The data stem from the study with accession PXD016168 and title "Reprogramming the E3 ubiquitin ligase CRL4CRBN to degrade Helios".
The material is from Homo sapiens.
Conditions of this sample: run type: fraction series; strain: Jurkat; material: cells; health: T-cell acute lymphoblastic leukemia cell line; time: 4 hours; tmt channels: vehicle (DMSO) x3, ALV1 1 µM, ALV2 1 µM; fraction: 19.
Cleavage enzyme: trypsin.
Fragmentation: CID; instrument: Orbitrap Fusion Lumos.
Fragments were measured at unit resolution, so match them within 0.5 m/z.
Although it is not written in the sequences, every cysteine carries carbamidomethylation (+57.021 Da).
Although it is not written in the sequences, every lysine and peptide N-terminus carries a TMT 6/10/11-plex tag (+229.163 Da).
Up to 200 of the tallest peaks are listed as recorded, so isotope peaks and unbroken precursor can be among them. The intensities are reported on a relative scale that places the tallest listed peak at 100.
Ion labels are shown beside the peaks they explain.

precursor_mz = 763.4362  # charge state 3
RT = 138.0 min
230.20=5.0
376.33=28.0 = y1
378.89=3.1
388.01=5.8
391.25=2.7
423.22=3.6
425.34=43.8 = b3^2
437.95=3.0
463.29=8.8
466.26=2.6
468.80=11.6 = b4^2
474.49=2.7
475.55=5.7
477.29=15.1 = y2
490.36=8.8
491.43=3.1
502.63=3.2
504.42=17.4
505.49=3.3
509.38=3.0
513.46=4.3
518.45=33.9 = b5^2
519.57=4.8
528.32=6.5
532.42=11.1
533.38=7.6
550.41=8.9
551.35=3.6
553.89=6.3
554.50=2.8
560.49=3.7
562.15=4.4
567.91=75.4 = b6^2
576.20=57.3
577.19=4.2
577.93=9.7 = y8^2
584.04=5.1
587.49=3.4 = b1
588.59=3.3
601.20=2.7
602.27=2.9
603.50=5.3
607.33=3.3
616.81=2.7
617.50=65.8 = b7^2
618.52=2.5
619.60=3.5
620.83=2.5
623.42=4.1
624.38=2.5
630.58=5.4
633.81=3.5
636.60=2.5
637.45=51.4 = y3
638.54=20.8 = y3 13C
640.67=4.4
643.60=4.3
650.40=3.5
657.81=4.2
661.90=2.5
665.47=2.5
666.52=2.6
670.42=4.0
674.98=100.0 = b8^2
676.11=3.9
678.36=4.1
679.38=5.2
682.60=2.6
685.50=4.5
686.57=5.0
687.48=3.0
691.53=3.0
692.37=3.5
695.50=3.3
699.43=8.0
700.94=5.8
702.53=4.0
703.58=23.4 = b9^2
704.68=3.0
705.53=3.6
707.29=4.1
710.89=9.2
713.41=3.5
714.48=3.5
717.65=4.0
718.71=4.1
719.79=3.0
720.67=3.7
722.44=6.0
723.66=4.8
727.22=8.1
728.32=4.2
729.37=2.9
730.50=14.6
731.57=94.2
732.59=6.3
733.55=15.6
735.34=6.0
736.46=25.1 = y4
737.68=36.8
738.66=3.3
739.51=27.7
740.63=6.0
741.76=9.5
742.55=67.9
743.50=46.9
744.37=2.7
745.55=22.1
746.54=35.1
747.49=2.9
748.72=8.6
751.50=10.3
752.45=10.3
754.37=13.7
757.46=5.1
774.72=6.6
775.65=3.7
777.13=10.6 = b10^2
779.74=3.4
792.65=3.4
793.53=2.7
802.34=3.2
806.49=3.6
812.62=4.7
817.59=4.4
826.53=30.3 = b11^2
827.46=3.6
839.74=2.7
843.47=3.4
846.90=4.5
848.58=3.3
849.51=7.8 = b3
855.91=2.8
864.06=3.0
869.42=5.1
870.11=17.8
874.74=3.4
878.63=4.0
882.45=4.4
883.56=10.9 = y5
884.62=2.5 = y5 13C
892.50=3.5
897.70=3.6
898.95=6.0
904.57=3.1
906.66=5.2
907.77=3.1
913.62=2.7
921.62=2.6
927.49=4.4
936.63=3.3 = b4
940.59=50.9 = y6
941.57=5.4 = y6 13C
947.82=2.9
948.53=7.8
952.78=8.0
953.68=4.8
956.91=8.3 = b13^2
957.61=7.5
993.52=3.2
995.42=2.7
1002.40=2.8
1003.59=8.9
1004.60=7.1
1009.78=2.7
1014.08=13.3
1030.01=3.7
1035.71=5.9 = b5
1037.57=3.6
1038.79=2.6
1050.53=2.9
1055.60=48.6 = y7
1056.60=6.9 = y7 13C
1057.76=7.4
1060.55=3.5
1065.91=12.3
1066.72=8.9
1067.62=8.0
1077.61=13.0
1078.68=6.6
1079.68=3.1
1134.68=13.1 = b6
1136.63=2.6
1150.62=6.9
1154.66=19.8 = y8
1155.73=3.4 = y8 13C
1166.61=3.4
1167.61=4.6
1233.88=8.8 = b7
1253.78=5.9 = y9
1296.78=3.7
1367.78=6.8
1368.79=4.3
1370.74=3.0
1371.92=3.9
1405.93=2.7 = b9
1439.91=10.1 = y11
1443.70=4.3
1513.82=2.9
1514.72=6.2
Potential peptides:
  KFDSVVVN[+0.9840]GFVCTK, 99%
Mods: deamidation on N8
Share of listed intensity explained: 39%
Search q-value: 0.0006
Protein match: 1-phosphatidylinositol 3-phosphate 5-kinase (PIKFYVE, Q9Y2I7)
Residues the ladder does not order: F2-D3